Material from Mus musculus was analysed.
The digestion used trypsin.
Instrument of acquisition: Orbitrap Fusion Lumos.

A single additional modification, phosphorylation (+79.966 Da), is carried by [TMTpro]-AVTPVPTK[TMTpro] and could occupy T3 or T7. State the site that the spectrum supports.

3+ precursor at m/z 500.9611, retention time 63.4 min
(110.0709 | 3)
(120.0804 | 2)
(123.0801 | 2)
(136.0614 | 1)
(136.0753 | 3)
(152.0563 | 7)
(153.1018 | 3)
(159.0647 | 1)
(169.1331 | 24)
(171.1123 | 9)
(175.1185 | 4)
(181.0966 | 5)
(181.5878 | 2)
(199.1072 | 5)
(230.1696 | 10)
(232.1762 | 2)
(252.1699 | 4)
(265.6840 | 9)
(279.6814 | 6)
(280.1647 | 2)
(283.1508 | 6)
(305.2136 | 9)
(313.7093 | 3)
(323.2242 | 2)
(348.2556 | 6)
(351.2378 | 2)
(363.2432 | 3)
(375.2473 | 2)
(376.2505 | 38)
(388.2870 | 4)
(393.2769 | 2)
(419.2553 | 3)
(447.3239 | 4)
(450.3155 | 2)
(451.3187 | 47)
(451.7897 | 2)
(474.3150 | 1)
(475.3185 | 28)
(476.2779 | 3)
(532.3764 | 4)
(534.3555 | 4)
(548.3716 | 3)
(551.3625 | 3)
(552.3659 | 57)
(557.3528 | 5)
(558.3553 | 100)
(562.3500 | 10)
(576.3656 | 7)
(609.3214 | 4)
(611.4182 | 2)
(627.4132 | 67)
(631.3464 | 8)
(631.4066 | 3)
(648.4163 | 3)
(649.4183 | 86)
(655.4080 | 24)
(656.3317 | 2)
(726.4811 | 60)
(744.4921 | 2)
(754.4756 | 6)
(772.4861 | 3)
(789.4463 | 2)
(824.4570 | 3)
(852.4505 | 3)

The residue carrying it is T3: [TMTpro]-AVT[Phospho]PVPTK[TMTpro]. y2 at 552.3659, y3 at 649.4183 and b5 at 852.4505 will fit T3 but will not fit T7.

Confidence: 0.99
Fragment assignments: 171.1123 = internal PT-28, 181.0966 = internal PT-18, 199.1072 = internal PT, 305.2136 = intact tag, 348.2556 = a1, 376.2505 = b1, 447.3239 = a2, 451.3187 = y1, 475.3185 = b2, 534.3555 = y2-18, 552.3659 = y2, 558.3553 = b3-98, 631.4066 = y3-18, 649.4183 = y3, 655.4080 = b4-98, 656.3317 = b3, 754.4756 = b5-98, 824.4570 = a5, 852.4505 = b5